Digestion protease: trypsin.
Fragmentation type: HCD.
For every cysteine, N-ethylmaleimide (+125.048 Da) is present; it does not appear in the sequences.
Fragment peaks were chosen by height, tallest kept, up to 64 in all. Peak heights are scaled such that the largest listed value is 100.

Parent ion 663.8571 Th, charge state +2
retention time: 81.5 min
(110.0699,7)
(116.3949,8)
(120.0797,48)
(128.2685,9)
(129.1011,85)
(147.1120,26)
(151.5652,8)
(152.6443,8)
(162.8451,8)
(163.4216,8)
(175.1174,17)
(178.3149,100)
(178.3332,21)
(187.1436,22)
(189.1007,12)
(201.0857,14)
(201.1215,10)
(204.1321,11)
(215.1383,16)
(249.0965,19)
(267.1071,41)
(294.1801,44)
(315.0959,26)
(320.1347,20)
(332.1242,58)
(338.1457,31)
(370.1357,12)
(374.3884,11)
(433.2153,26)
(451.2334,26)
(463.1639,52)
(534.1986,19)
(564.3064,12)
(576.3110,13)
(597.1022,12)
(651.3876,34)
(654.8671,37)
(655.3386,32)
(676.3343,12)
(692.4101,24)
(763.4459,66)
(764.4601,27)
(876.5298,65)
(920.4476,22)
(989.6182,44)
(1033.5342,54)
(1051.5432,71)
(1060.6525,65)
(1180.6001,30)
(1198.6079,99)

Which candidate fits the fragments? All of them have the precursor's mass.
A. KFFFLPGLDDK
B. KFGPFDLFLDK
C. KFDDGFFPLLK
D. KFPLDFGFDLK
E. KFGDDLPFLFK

E, that is, KFGDDLPFLFK. Matched b and y ion counts: 4 for A, 4 for B, 5 for C, 4 for D and 10 for E.

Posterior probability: 99%
What each peak is:
| m/z | ion |
|---|---|
| 147.1120 | y1 |
| 294.1801 | y2 |
| 651.3876 | y5 |
| 764.4601 | y6 |
| 1051.5432 | y9 |
| 1198.6079 | y10 |
| 676.3343 | b6 |
| 920.4476 | b8 |
| 1033.5342 | b9 |
| 1180.6001 | b10 |
| 129.1011 | y1-H2O |
| 655.3386 | p-NH3^2 |
| 120.0797 | imm(F) |